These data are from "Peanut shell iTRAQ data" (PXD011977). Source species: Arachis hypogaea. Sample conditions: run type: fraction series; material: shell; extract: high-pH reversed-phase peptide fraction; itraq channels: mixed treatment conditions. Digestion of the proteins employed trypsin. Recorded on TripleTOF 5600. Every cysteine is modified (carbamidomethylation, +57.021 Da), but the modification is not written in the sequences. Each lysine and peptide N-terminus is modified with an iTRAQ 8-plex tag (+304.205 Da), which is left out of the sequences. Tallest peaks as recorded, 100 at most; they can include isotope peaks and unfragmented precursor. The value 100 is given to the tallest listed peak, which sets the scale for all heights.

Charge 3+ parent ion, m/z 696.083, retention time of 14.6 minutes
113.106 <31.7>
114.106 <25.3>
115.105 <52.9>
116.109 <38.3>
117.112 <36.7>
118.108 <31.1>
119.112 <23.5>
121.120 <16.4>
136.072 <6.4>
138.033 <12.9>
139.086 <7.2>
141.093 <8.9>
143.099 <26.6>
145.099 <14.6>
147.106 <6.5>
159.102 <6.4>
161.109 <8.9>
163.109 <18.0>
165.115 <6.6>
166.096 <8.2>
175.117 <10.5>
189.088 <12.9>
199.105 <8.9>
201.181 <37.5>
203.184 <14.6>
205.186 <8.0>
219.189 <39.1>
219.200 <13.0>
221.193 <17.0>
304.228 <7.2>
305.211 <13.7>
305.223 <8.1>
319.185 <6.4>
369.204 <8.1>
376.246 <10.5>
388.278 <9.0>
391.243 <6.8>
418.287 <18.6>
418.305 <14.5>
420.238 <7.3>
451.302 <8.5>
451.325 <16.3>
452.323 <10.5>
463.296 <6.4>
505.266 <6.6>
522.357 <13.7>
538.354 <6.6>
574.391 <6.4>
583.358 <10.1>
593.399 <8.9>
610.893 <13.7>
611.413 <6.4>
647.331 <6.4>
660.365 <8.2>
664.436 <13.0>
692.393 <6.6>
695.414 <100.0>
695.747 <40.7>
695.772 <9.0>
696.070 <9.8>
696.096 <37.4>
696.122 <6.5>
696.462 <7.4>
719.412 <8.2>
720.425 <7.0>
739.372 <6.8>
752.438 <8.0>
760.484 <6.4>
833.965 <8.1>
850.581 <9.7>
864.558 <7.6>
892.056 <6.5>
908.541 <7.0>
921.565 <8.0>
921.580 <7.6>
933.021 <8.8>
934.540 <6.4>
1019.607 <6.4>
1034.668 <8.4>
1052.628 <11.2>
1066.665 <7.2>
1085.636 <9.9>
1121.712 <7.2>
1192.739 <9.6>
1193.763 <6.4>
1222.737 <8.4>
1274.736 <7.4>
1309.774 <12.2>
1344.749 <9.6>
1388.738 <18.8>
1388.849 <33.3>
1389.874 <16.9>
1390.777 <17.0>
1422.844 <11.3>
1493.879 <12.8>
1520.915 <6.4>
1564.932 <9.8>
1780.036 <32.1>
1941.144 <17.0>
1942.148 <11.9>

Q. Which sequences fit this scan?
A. DKAELGSLAAAK - 0.99

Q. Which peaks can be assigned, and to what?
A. reporter 113.106, reporter 114.106, reporter 115.105, reporter 116.109, reporter 117.112, reporter 118.108, reporter 119.112, reporter 121.120, b(1) 420.238, y(1) 451.325, y(2) 522.357, b(5)++ 583.358, y(3) 593.399, y(4) 664.436, prec+++ 696.096, y(5)-NH3 760.484, y(6) 864.558, y(7) 921.565, y(8) 1034.668, b(4) 1052.628, b(6) 1222.737, b(7) 1309.774, b(8) 1422.844, b(9) 1493.879, b(10) 1564.932

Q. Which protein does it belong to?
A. Carbonic anhydrase (Ahy_A03g011092, A0A445DPL3), residues 41 to 52.

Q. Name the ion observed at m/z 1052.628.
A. At m/z 1052.628 the ion is b(4), which denotes the first 4 residues (DKAE), charge 1+.

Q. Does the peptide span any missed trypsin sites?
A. The chain stayed uncut after K2, which makes 1.